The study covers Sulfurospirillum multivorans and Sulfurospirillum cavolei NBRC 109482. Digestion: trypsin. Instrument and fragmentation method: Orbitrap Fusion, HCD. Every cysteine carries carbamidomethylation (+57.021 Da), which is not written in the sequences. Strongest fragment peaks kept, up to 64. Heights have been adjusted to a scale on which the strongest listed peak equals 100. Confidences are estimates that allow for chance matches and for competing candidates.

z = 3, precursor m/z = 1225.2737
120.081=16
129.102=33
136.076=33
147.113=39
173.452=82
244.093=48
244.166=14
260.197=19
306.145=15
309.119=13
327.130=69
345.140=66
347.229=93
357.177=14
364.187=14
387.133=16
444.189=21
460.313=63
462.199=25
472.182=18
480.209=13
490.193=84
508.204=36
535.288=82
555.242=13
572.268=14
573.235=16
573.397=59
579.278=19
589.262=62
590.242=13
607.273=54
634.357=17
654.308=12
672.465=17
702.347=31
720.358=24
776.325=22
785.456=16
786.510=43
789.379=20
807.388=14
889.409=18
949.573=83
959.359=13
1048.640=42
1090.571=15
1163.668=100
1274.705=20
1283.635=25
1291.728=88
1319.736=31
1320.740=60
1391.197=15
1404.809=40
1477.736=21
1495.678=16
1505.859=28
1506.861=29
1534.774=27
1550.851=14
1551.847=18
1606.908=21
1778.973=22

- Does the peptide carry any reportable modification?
  No, none.

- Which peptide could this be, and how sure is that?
    ENTYVLSSSKPECPTMNETTLQDVYNVLLSIK 99%

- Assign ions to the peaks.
  y1-H2O 129.102 | Y immonium 136.076 | y1 147.113 | b2 244.093 | y2 260.197 | b3-H2O 327.130 | b3 345.140 | y3 347.229 | int LQD 357.177 | int TYV 364.187 | int PEC 387.133 | int PTMN 444.189 | y4 460.313 | a4 480.209 | b4-H2O 490.193 | b4 508.204 | int PTMNE 573.235 | y5 573.397 | a5 579.278 | b5-H2O 589.262 | b5-NH3 590.242 | b5 607.273 | y6 672.465 | b6-H2O 702.347 | b6 720.358 | y7 786.510 | b7-H2O 789.379 | b7 807.388 | y8 949.573 | y9 1048.640 | y10 1163.668 | y11-NH3 1274.705 | y11 1291.728 | y12 1404.809 | y26++ 1477.736 | b13 1495.678 | y13 1505.859 | y13 isotope 1506.861 | y14 1606.908
Probably mixed in: GNADTIVGGIMVPIAGVTFVPYAGK/2 at m/z 1224.16, with y5 535.288 | b6 572.268 | y6 634.357 | y13 1319.736